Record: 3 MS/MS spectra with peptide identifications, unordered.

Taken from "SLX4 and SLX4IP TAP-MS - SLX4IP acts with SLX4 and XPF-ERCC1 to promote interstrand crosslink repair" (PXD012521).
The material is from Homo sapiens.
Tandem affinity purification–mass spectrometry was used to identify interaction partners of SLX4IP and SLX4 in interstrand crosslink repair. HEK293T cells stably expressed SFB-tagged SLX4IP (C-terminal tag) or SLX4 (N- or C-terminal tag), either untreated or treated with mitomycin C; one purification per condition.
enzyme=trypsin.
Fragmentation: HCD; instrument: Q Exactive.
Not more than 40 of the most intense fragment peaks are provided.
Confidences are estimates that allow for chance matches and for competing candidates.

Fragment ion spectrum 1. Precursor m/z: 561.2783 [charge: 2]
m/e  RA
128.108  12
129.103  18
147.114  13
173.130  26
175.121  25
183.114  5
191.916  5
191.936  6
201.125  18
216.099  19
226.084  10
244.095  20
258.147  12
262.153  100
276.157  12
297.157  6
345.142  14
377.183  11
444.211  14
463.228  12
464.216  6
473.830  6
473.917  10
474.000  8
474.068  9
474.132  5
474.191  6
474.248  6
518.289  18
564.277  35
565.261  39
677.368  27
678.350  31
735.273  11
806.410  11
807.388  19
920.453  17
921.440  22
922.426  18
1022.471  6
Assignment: VTNEITSN[+0.9840]SR [99%]
PTMs: deamidation on N8
Monoisotopic mass: 1120.5360 Da
Error: +5.4 ppm
Cleavages seen: 9 of 9
Precursor neutral mass: 1120.542 Da
Assigned peaks: 173.130 is a2 | 175.121 is y1 | 183.114 is b2-H2O | 201.125 is b2 | 216.099 is TN internal | 226.084 is NE-H2O internal | 244.095 is NE internal | 262.153 is y2 | 297.157 is b3-H2O | 345.142 is TNE internal | 377.183 is y3 | 444.211 is b4 | 464.216 is y4 | 565.261 is y5 | 678.350 is y6 | 807.388 is y7 | 921.440 is y8 | 1022.471 is y9

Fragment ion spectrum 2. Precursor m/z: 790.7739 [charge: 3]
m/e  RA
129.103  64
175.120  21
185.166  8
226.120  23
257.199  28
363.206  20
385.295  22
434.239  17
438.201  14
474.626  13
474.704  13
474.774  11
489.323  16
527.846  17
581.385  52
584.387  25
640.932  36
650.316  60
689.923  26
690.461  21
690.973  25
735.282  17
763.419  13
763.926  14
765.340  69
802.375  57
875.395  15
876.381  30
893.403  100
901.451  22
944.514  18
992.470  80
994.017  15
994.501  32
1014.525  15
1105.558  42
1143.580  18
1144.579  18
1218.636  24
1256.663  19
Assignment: KKKPPVS[+79.9663]PPLLLVQDSETTGR [95%]
PTMs: phosphorylation on S7
Monoisotopic mass: 2369.2720 Da
Error: +11.8 ppm
Cleavages seen: 11 of 20
Precursor neutral mass: 2369.300 Da
Assigned peaks: 129.103 is b2²⁺ | 175.120 is y1 | 257.199 is b2 | 385.295 is b3 | 434.239 is y4 | 438.201 is y8-H2O²⁺ | 527.846 is b10-H3PO4²⁺ | 584.387 is b11-H3PO4²⁺ | 640.932 is b12-H3PO4²⁺ | 650.316 is y6 | 689.923 is b12²⁺ | 690.461 is b13-H3PO4²⁺ | 763.419 is y14²⁺ | 763.926 is y14²⁺ 13C | 765.340 is y7 | 875.395 is y8-H2O | 876.381 is y8-NH3 | 893.403 is y8 | 944.514 is y18-H3PO4²⁺ | 992.470 is y9 | 1105.558 is y10 | 1218.636 is y11

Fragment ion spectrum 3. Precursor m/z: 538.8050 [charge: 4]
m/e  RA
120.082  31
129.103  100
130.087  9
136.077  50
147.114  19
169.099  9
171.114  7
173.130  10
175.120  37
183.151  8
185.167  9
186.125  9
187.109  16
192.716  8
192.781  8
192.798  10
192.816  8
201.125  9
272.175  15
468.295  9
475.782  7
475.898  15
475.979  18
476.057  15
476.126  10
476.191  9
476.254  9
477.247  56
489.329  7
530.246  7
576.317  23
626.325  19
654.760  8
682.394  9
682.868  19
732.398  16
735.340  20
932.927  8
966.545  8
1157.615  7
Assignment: DAKLDKSQIHDIVLVGGSTR [85%] / something unlisted [15%]
PTMs: none
Monoisotopic mass: 2151.1648 Da
Error: +12.1 ppm
Cleavages seen: 6 of 19
Precursor neutral mass: 2151.191 Da
Assigned peaks: 175.120 is y1 | 477.247 is y5 | 576.317 is y6 | 626.325 is b11²⁺ | 682.868 is b12²⁺ | 732.398 is b13²⁺